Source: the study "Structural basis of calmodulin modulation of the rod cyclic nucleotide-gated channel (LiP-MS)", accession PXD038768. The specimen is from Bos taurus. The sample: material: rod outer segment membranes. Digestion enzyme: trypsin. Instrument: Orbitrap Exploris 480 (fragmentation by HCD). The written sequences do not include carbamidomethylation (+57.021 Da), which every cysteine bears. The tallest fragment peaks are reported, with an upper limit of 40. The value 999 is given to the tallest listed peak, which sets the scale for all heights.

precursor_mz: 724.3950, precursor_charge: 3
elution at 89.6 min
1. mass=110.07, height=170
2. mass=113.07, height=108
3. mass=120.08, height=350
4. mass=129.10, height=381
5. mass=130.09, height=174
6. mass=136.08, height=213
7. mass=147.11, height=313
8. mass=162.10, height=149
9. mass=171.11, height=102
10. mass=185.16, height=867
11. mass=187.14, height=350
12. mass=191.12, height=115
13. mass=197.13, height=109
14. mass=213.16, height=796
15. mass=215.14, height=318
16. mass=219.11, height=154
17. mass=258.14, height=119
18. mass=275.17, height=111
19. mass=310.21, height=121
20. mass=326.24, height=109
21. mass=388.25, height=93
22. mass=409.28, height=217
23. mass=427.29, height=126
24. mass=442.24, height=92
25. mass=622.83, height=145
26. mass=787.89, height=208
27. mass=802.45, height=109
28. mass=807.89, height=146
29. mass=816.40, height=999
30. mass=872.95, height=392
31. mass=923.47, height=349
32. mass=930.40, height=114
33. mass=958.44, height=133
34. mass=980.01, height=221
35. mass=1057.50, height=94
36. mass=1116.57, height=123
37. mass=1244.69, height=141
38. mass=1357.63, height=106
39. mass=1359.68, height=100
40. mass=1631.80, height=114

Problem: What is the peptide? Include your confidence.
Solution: LVLTIGGSADSQNLREELQK
ID confidence: 99%

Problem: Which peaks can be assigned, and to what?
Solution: y1-H2O+ at 129.10, y1-NH3+ at 130.09, y1+ at 147.11, int IG at 171.11, a2+ at 185.16, int LT-CO at 187.14, int LT-H2O at 197.13, b2+ at 213.16, int LT at 215.14, y2-NH3+ at 258.14, y2+ at 275.17, b3+ at 326.24, y3+ at 388.25, b4-H2O+ at 409.28, b4+ at 427.29, y10++ at 622.83, y14++ at 787.89, y6+ at 802.45, y15-NH3++ at 807.89, y15++ at 816.40, y16++ at 872.95, y17++ at 923.47, y18++ at 980.01, y11+ at 1359.68, y15+ at 1631.80

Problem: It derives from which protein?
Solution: Regulator of G-protein signaling 9-binding protein (RGS9BP, Q8MJG0), residues 23 to 42.

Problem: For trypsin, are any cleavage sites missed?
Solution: 1 left uncut: after R15.

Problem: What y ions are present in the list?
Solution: y1, y2, y3, y6, y10, y11, y14, y15, y16, y17 and y18.

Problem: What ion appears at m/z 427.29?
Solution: For m/z 427.29, the assignment is b4+: the first 4 residues (LVLT), charge 1+.